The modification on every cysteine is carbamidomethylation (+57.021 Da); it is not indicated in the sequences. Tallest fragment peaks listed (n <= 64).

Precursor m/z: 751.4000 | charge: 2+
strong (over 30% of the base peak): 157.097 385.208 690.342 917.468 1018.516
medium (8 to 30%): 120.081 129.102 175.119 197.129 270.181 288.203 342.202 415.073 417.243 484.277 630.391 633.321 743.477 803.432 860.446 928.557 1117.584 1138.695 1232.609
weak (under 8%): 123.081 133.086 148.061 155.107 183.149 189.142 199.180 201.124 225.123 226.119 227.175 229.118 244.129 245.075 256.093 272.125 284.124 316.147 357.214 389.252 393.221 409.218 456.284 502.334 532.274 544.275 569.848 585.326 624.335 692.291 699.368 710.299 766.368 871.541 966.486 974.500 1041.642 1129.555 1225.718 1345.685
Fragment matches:
1018.516 y10
917.468 y9
385.208 b3
690.342 y6
157.097 b1
860.446 y8
1232.609 y12
129.102 a1
1117.584 y11
484.277 b4
270.181 b2
288.203 y2
175.119 y1
417.243 y3
803.432 y7
633.321 y5
585.326 b5
201.124 VT internal
357.214 a3
229.118 LD internal
1345.685 y13
316.147 DVT internal
456.284 a4
699.368 b7
624.335 b6-H2O
532.274 y4
245.075 DE internal
Proposed sequence: (carb)-LLDVTGGLGTDELR
Probability correct: 99%
Chemical formula: C63H108N18O24
Matched intensity: 69%
Backbone bonds with an ion: 13 of 13
From protein: Ribosomal biogenesis protein LAS1L (LAS1L, Q9Y4W2)
Position in protein: 99-112
Protein's organism: Homo sapiens
Neutral mass: 1500.785 Da
Order not fixed by the main ion series: none

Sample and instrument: Source organism: Homo sapiens. Sample conditions: run type: fraction series; strain: HEK293; material: cells; fraction: 02. Proteolysis: trypsin. Fragmented using HCD.